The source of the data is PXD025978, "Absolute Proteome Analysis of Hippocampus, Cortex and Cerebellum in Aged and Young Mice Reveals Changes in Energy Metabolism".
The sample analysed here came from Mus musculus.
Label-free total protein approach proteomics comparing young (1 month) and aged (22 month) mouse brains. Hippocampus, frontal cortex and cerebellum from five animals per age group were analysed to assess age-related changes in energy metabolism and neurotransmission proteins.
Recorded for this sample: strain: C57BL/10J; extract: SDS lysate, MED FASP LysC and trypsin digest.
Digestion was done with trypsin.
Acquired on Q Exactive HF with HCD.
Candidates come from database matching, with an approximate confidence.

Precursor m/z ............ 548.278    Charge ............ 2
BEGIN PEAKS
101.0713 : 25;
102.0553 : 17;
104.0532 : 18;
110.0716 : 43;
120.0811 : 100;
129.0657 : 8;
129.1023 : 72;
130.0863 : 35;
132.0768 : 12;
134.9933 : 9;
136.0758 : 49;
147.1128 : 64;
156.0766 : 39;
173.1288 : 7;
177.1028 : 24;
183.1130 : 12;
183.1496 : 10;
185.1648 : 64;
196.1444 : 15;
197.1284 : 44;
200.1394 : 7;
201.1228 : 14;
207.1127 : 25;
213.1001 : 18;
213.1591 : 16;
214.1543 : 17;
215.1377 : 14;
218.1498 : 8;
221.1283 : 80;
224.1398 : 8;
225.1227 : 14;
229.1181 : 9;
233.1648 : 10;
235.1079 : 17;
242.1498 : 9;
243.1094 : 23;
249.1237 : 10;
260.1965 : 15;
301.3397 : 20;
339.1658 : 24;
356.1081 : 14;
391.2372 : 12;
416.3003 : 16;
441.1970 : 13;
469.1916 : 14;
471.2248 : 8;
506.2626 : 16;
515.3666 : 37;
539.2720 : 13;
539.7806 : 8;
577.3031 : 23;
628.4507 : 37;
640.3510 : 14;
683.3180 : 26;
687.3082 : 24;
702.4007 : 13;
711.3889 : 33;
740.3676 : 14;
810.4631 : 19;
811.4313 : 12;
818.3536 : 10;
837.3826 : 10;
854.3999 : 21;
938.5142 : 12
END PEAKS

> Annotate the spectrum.
a1 = 101.0713; immonium M = 104.0532; y1-H2O = 129.1023; y1-NH3 = 130.0863; immonium Y = 136.0758; y1 = 147.1128; a2 = 214.1543; b2-H2O = 224.1398; b2-NH3 = 225.1227; b2 = 242.1498; y2 = 260.1965; b3-NH3 = 339.1658; y3 = 391.2372; y4 = 506.2626; p-H2O²⁺ = 539.2720; y5 = 577.3031; b6-H2O = 687.3082; y6 = 740.3676; b7-H2O = 818.3536; y7-NH3 = 837.3826; y7 = 854.3999

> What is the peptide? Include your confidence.
QLNYADMLK 99%

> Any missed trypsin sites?
Count: 0.

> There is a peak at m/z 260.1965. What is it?
Peak m/z 260.1965 -> y2: the last 2 residues (LK), charge 1+.

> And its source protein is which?
Cytoplasmic dynein 1 heavy chain 1 (Dync1h1, Q9JHU4), residues 3397 to 3405.